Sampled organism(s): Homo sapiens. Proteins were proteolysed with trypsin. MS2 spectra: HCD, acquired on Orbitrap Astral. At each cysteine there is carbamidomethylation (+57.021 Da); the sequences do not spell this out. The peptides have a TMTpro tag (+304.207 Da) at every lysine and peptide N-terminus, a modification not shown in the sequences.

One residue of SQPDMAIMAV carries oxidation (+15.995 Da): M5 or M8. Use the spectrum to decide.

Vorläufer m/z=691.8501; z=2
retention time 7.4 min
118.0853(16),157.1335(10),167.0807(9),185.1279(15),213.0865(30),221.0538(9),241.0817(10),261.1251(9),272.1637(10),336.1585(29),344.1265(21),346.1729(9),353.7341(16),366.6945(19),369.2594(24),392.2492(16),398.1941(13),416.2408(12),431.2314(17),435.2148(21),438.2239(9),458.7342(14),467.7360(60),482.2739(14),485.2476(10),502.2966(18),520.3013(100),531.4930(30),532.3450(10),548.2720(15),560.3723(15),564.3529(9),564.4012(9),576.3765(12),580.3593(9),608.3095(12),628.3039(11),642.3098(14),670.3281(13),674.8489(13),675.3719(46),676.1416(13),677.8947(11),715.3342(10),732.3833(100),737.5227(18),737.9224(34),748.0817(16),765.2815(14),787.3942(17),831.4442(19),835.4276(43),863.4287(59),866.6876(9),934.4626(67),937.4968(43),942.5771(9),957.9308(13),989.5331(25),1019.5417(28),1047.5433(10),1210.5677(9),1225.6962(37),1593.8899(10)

For y3 at 336.1585, b5 at 863.4287 and b6 at 934.4626, M8 gives a match and placement on M5 gives none. The modification sits at M8, so the peptide is SQPDMAIM(+15.99)AV.

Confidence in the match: 99%
Fragment annotation:
* 118.0853 = y1
* 336.1585 = y3
* 344.1265 = int PDM
* 392.2492 = b1
* 431.2314 = y4-18
* 502.2966 = b2-18
* 520.3013 = b2
* 732.3833 = b4
* 835.4276 = a5
* 863.4287 = b5
* 934.4626 = b6
* 1047.5433 = b7